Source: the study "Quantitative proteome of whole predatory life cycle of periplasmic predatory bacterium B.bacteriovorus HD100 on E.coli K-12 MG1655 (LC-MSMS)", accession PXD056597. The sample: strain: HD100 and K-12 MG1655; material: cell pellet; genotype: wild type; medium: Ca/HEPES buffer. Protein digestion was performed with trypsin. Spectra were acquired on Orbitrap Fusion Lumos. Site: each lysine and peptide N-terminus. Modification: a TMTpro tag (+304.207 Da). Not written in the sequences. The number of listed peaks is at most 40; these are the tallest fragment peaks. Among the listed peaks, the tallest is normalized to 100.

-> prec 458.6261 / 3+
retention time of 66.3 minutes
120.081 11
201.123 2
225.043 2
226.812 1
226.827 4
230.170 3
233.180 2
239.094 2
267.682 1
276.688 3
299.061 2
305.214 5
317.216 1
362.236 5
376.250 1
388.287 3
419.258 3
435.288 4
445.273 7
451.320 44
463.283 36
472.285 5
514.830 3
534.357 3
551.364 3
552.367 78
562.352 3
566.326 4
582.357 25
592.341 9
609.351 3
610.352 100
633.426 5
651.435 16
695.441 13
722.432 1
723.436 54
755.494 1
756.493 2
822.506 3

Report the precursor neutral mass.
Evaluating 3 × (m/z − 1.00728) gives 1372.856 Da.

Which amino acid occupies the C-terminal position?
Lysine [K].

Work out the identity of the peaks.
451.32 -> y(1); 552.37 -> y(2); 276.69 -> y(2)^2; 651.44 -> y(3); 362.24 -> b(1); 463.28 -> b(2); 610.35 -> b(3); 723.44 -> b(4); 822.51 -> b(5); 534.36 -> y(2)-H2O; 267.68 -> y(2)-H2O^2; 633.43 -> y(3)-H2O; 317.22 -> y(3)-H2O^2; 445.27 -> b(2)-H2O; 592.34 -> b(3)-H2O; 435.29 -> a(2); 582.36 -> a(3); 695.44 -> a(4); 201.12 -> int. VT; 120.08 -> immonium F; 305.21 -> tag ion

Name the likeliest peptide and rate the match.
GTFLVTK (confidence 0.99)

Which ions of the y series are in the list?
y1, y2 and y3.

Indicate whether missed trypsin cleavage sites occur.
The peptide contains none.

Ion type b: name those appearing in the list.
b1, b2, b3, b4 and b5.

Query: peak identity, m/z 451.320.
The m/z 451.320 peak is y(1), meaning the last residue (K), charge 1+.